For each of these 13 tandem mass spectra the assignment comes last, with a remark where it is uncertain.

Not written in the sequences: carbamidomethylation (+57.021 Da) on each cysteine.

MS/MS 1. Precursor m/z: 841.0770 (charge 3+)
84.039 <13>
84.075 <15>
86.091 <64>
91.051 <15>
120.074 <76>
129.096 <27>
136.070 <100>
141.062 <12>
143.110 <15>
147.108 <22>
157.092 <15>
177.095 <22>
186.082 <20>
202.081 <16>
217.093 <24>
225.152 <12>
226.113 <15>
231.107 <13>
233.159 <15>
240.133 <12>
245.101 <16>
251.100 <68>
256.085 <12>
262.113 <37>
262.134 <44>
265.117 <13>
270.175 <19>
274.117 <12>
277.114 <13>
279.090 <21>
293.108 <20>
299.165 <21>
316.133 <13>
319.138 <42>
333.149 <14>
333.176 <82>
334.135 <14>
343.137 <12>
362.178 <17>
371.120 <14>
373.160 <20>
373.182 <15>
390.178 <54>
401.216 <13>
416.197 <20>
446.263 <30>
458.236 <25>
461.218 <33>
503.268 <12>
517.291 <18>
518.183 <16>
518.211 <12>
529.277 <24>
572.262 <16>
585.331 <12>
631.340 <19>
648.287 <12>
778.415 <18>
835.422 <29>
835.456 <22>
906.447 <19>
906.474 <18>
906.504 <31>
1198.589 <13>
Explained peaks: 333.18: y3+; 446.26: y4+; 517.29: y5+; 631.34: y6+; 648.29: y12-H2O++; 778.42: y7+; 835.42: y8+; 906.47: y9+; 1198.59: y11+
Candidate peptides:
* GVLFNSGEFSGLDYEAGFNAIADK (90%)
Modifications: none
Order taken from the database: G1-D13, Y14-E15, A22-K24

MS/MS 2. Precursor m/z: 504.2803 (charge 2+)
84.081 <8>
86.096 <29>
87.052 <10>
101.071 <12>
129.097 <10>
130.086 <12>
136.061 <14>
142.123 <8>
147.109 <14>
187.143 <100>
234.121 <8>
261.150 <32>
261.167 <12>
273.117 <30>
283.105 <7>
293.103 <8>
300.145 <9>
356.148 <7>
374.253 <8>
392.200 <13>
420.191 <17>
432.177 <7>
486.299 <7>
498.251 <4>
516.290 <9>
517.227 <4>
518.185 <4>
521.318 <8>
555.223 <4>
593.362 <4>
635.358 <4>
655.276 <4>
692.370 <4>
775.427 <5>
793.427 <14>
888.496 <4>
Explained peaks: 84.08: immonium K-NH3; 86.10: immonium L/I; 130.09: y1-NH3+; 187.14: a2+; 273.12: internal TGN; 420.19: internal TGNF; 521.32: y5+; 635.36: y6+; 692.37: y7+; 793.43: y8+; 888.50: y9-H2O+
Candidate peptides:
* TITGNFIGGK (90%)
Modifications: none
Order taken from the database: T1-I2, F6-K10

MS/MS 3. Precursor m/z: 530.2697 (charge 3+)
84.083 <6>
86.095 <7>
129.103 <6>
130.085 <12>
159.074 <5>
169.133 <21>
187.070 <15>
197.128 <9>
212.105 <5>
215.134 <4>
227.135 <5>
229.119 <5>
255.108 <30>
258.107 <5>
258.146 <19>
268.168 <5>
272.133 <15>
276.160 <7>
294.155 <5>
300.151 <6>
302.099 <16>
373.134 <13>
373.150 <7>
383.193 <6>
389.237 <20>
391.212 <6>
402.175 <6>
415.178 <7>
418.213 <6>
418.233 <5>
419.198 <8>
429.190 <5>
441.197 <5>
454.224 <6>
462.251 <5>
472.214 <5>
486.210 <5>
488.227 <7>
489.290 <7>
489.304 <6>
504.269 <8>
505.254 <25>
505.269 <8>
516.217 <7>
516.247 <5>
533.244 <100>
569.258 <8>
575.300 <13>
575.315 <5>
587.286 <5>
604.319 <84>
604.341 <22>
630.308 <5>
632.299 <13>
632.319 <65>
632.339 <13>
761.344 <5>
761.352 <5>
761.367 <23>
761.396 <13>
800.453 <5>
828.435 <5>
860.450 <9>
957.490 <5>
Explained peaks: 86.10: immonium L/I; 129.10: y1-H2O+; 130.09: y1-NH3+; 169.13: internal VP-CO; 187.07: internal AD; 197.13: internal VP; 229.12: internal DL; 255.11: b2-NH3+; 258.11: internal ADA; 258.15: y2-H2O+; 272.13: b2+; 276.16: y2+; 302.10: internal DAD; 373.13: internal ADAD; 383.19: internal PVAD; 389.24: y3+; 391.21: a3+; 402.18: b3-NH3+; 415.18: internal DADL; 419.20: b3+; 504.27: y4+; 505.25: a4+; 516.22: b4-NH3+; 533.24: b4+; 569.26: internal PVADAD; 575.30: y5+; 604.32: a5+; 632.32: b5+; 761.37: y7+; 828.44: b7+; 860.45: y8+; 957.49: y9+
Candidate peptides:
* DRFNVPVADADLEK (99%)
Modifications: none
Order taken from the database: D1-R2, A8-D9, E13-K14

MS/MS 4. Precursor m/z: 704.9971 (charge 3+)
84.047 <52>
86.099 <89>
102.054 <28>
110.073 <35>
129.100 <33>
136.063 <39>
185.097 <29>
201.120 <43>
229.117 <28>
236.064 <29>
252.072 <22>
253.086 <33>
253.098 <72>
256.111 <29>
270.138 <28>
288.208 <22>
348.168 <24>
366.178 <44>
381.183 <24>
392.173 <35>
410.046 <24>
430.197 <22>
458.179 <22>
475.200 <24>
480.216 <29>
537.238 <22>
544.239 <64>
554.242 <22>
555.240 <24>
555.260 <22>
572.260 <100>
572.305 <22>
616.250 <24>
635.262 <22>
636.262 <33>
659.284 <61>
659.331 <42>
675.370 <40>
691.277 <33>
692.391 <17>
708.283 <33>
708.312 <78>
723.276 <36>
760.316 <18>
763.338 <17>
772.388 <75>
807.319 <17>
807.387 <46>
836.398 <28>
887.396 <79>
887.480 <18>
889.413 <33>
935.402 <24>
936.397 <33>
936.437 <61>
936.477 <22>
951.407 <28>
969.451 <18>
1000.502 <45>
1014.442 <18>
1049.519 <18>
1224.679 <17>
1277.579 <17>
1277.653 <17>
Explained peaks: 86.10: immonium L/I; 102.05: immonium E; 110.07: immonium H; 348.17: b3-H2O+; 366.18: b3+; 392.17: y3+; 480.22: b4+; 537.24: b5+; 572.26: y5-CH4SO+; 636.26: y5+; 691.28: b7-NH3+; 708.31: b7+; 807.39: b8+; 951.41: y8+; 1049.52: b10+
Candidate peptides:
* DHLNGNGVEIIDISPM[+15.9949]GCR (99%)
Modifications: oxidation on M16
Order taken from the database: D1-L3, N6-G7, E9-I10, D12-S14, P15-M16, G17-R19

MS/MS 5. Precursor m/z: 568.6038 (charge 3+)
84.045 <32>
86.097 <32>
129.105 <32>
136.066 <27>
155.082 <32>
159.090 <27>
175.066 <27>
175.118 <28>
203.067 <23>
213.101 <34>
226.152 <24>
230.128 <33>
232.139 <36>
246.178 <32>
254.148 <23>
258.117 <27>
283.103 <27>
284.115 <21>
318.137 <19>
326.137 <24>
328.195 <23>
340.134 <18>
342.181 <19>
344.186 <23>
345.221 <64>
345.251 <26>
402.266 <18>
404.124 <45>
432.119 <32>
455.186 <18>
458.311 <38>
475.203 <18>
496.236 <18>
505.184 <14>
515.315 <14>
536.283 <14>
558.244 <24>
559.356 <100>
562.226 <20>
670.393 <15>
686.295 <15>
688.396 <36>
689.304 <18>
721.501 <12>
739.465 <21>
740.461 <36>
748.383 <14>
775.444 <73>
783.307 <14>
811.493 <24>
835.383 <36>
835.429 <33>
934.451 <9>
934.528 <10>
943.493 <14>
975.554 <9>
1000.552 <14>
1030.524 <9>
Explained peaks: 84.05: immonium E-H2O; 86.10: immonium L/I; 159.09: immonium W; 175.12: y1+; 230.13: a2+; 232.14: y2+; 328.20: y3-NH3+; 345.22: y3+; 458.31: y4+; 559.36: y5+; 670.39: y6-H2O+; 686.30: b6+; 688.40: y6+; 775.44: y7+; 783.31: b8-NH3+; 943.49: y9-H2O+
Candidate peptides:
* WAEGNQGGESETIIGR (99%)
Modifications: none
Order taken from the database: W1-Q6, G7-E9

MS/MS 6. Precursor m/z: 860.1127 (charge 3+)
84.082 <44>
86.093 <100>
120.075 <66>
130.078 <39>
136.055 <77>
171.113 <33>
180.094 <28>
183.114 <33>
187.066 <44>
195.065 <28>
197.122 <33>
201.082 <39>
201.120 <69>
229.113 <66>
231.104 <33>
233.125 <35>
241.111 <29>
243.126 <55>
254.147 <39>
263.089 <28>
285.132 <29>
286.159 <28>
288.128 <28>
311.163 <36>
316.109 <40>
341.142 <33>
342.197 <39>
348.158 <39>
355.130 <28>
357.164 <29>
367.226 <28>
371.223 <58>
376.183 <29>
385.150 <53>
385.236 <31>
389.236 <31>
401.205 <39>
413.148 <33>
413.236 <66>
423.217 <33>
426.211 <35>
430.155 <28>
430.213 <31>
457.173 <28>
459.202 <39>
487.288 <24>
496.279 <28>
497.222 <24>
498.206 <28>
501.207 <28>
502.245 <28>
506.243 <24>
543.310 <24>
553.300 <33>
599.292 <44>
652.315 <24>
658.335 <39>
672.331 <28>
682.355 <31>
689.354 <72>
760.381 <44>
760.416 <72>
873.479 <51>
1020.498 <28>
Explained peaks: 84.08: immonium K-NH3; 201.12: a2+; 342.20: b3+; 371.22: y3-H2O+; 376.18: internal VEF; 389.24: y3+; 413.24: b4+; 430.16: internal NGEE; 496.28: b5-H2O+; 502.25: y9-NH3++; 553.30: b6-H2O+; 672.33: y6-NH3+; 689.35: y6+; 760.38: y7+; 873.48: y8+; 1020.50: y9+
Candidate peptides:
* LDIATGEAVEFAEVLM[+15.9949]IANGEEIK (90%)
Modifications: oxidation on M16
Order taken from the database: L1-I3, T5-L15, N19-E21, E22-K24

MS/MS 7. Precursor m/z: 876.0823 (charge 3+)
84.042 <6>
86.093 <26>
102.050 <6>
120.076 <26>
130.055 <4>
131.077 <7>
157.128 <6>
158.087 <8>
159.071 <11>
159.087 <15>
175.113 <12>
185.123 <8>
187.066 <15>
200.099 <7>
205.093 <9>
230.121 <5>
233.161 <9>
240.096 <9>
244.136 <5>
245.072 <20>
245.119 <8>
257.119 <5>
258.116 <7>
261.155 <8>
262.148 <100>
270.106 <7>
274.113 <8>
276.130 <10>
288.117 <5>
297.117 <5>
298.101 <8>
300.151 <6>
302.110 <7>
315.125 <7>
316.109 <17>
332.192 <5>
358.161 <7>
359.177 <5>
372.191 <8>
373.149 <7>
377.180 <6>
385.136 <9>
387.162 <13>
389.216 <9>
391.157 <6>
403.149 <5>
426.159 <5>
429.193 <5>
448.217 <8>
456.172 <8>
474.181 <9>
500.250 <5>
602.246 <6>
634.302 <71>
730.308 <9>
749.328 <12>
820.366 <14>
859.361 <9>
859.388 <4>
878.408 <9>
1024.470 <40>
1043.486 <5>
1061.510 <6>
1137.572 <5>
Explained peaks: 262.15: y2+; 270.11: b3-H2O+; 288.12: b3+; 358.16: internal DEL; 359.18: y3-H2O+; 377.18: y3+; 385.14: b4-H2O+; 403.15: b4+; 448.22: y4+; 456.17: b5-H2O+; 474.18: b5+; 602.25: b6+; 634.30: y5+; 730.31: b7+; 749.33: y6+; 820.37: y7+; 859.36: b8-H2O+; 859.39: y8-H2O+; 1024.47: y9+; 1043.49: b10-H2O+; 1061.51: b10+
Candidate peptides:
* SAEDAQQFLAIADELFGADWADSR (99%)
Modifications: none
Order taken from the database: S1-E3, F8-A10, I11-L15, F16-G17, S23-R24

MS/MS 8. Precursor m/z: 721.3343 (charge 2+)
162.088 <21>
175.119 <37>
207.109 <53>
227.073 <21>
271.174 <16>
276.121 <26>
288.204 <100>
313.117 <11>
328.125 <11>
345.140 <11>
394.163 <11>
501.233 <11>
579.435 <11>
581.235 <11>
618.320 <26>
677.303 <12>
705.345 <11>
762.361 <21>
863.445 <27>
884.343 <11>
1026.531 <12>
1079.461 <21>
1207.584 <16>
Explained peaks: 175.12: y1+; 207.11: a2+; 271.17: y2-NH3+; 288.20: y2+; 345.14: internal QDT; 618.32: y6+; 705.35: y7+; 762.36: y8+
Candidate peptides:
* SFQDTTGSGTGDLR (90%)
Modifications: none
Order taken from the database: S1-T6, G9-D12

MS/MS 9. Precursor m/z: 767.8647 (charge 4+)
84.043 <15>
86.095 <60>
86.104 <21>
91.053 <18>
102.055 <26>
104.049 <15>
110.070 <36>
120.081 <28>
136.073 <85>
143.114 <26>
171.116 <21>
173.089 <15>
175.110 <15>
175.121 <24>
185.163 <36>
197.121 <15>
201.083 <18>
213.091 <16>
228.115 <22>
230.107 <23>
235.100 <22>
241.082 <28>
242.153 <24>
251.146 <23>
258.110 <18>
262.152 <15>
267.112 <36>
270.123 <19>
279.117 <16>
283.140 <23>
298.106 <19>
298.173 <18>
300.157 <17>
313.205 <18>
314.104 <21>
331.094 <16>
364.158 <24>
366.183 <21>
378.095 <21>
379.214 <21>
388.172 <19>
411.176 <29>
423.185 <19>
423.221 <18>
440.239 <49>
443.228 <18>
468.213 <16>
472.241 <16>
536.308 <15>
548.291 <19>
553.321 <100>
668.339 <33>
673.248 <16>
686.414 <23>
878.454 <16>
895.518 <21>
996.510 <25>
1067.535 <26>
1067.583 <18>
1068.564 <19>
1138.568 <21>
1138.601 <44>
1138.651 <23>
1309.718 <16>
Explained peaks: 86.10: immonium L/I; 102.06: immonium E; 110.07: immonium H; 120.08: immonium F; 136.07: immonium Y; 175.12: y1+; 185.16: a2+; 242.15: internal GLA; 300.16: internal EGI; 440.24: y3+; 553.32: y4+; 668.34: y5+; 878.45: y7-NH3+; 996.51: y8+; 1138.60: y10+
Candidate peptides:
* IVDDMFETM[+15.9949]YAEEGIGLAATQVDIHQR (30%)
* IVDDM[+15.9949]FETMYAEEGIGLAATQVDIHQR (25%)

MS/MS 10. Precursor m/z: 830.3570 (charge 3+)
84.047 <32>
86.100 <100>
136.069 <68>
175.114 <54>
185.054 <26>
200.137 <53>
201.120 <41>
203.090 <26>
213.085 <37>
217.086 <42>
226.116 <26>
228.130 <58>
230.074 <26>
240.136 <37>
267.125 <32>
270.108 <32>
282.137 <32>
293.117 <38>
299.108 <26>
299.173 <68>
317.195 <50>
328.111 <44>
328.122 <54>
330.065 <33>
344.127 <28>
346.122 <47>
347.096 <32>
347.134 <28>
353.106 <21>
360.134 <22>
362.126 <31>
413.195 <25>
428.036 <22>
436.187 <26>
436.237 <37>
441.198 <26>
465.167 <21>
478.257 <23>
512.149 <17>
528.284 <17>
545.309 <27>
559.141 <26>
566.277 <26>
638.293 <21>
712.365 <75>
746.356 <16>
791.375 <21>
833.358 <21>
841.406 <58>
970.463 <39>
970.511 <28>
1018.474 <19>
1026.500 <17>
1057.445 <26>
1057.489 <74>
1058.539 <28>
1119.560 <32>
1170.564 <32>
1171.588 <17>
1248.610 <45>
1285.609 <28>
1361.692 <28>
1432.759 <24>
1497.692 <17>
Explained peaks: 230.07: b2+; 559.14: b5-NH3+; 712.37: y6+; 841.41: y7+; 970.46: y8+; 1057.49: y9+; 1170.56: y10+; 1285.61: y11+; 1497.69: y13+
Candidate peptides:
* DNCADMALTPDDISEEYISSSR (90%)
Modifications: only the fixed ones
Order taken from the database: D1-N2, C3-T9, P10-D11, Y17-R22

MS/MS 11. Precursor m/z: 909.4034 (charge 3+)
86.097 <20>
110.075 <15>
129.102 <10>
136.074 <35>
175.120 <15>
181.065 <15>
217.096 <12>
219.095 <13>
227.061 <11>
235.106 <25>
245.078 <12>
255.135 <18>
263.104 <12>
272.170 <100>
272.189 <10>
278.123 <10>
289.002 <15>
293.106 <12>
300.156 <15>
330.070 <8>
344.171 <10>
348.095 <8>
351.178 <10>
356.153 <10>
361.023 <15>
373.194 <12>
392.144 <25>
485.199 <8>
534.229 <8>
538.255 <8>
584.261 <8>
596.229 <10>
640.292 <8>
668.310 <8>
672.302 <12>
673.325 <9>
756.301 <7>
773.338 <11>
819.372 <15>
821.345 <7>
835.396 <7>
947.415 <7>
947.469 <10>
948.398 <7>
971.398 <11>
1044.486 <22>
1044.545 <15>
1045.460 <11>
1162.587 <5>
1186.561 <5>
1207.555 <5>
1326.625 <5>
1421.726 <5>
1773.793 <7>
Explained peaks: 86.10: immonium L/I; 136.07: immonium Y; 175.12: y1+; 245.08: b2+; 272.17: y2+; 300.16: internal IEG; 392.14: internal DFE; 672.30: y6+; 819.37: y7+; 947.42: y8+; 1044.49: y9+; 1207.56: y10+
Candidate peptides:
* DEDGLAVDFEIEGEYPQFGNNDPR (90%)
Modifications: none
Order taken from the database: D1-E2, D3-E14, G19-D22

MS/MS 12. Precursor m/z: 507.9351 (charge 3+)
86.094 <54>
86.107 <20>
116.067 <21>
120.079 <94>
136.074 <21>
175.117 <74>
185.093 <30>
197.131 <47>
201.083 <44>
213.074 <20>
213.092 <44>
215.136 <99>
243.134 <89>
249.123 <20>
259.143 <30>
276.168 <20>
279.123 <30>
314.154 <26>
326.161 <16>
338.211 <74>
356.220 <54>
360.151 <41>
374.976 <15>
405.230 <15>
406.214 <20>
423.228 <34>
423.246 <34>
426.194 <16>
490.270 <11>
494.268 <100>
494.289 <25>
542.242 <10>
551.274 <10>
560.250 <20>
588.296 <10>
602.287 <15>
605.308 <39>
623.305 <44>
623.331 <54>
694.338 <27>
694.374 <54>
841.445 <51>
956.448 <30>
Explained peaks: 86.09: immonium L/I; 120.08: immonium F; 175.12: y1+; 215.14: a2+; 243.13: b2+; 249.12: internal FT; 259.14: y2-NH3+; 276.17: y2+; 338.21: b3-H2O+; 356.22: b3+; 360.15: internal PDF; 405.23: y3-H2O+; 406.21: y3-NH3+; 423.23: y3+; 494.27: y4+; 605.31: y5-H2O+; 623.31: y5+; 956.45: y8+
Candidate peptides:
* EILLPDFAEAFTR (99%)
Modifications: none
Order taken from the database: E1-I2, L4-P5, D6-A8

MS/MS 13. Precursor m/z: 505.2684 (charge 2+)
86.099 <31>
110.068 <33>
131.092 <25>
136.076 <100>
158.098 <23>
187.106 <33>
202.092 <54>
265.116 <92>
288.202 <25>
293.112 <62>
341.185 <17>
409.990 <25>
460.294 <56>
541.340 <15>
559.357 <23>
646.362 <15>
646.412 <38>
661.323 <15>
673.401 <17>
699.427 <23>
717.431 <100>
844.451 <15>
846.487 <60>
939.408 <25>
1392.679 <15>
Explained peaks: 86.10: immonium L/I; 136.08: immonium Y; 265.12: a2+; 288.20: y2+; 293.11: b2+; 460.29: y4+; 541.34: y5-H2O+; 559.36: y5+; 699.43: y7-H2O+; 717.43: y7+
Candidate peptides:
* YEASVTALR (99%)
Modifications: none
Order taken from the database: Y1-E2, A3-S4, T6-A7, L8-R9

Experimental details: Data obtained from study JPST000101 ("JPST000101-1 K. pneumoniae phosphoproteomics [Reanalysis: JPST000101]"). Origin (species): Klebsiella pneumoniae. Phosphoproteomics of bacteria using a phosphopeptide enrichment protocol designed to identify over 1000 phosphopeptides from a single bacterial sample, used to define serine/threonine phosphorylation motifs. Peptides were generated by digestion with trypsin. The data come from TripleTOF 5600.